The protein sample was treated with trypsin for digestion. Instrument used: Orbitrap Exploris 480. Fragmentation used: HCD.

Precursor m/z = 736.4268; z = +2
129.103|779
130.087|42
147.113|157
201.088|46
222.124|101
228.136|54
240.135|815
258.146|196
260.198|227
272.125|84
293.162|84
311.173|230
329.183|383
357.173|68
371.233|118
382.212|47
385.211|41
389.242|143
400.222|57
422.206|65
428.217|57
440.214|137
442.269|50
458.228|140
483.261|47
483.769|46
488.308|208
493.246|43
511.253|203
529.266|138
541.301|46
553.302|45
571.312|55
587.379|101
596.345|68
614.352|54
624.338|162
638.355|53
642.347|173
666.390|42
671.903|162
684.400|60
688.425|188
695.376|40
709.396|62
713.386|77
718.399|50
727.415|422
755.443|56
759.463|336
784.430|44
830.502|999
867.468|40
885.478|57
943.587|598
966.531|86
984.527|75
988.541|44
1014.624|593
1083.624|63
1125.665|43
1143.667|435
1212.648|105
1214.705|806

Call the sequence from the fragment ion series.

The precursor ion at m/z 736.4268 carries charge 2+, so its neutral mass is 1470.839 Da.

Stepping through the y ions from the C-terminus, beginning from water plus a proton (19.018):
y1 147.113: +128.095 = K
y2 260.198: +113.085 = L/I
y3 389.242: +129.044 = E
y4 488.308: +99.066 = V
y5 587.379: +99.071 = V
y6 688.425: +101.046 = T
y7 759.463: +71.038 = A
y8 830.502: +71.039 = A
y9 943.587: +113.085 = L/I
y10 1014.624: +71.037 = A
y11 1143.667: +129.043 = E
y12 1214.705: +71.038 = A
Final y -> MH+: 257.14 = a gap that fits E + K, or R + T (order open)

From the N-terminus, the b series, with one proton (1.007) as its origin:
b2 258.146: +257.139 = a gap that fits E + K, or R + T (order open)
b3 329.183: +71.037 = A
b4 458.228: +129.045 = E
b5 529.266: +71.038 = A
b6 642.347: +113.081 = L/I
b7 713.386: +71.039 = A
b8 784.430: +71.044 = A
b9 885.478: +101.048 = T
b 1212.648: +327.170 = a gap that this step does not resolve
MH+ less water exceeds the last b ion by 241.19, corresponding to a gap that fits K + L/I (order open)

These steps get as far as [gap 257.139]AEALAATVVELK, leaving the gaps open. Any L could be I.

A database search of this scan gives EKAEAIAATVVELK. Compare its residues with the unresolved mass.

EK weighs 257.138, for the gap of 257.139.
Calculated mass 1470.829 Da; observed 1470.839 Da.

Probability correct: 99%
Fragment matches:
* 129.10 = y1-H2O
* 130.09 = y1-NH3
* 147.11 = y1
* 201.09 = internal AE
* 240.14 = b2-H2O
* 258.15 = b2
* 260.20 = y2
* 272.13 = internal AEA
* 311.17 = b3-H2O
* 329.18 = b3
* 371.23 = y3-H2O
* 385.21 = internal AEAI
* 389.24 = y3
* 400.22 = internal KAEA
* 440.21 = b4-H2O
* 458.23 = b4
* 483.77 = b10-H2O²⁺
* 488.31 = y4
* 511.25 = b5-H2O
* 529.27 = b5
* 587.38 = y5
* 614.35 = a6
* 624.34 = b6-H2O
* 642.35 = b6
* 671.90 = y13²⁺
* 688.43 = y6
* 695.38 = b7-H2O
* 713.39 = b7
* 727.42 = parent-H2O²⁺
* 759.46 = y7
* 784.43 = b8
* 830.50 = y8
* 867.47 = b9-H2O
* 885.48 = b9
* 943.59 = y9
* 966.53 = b10-H2O
* 1014.62 = y10
* 1125.67 = y11-H2O
* 1143.67 = y11
* 1212.65 = b12
* 1214.71 = y12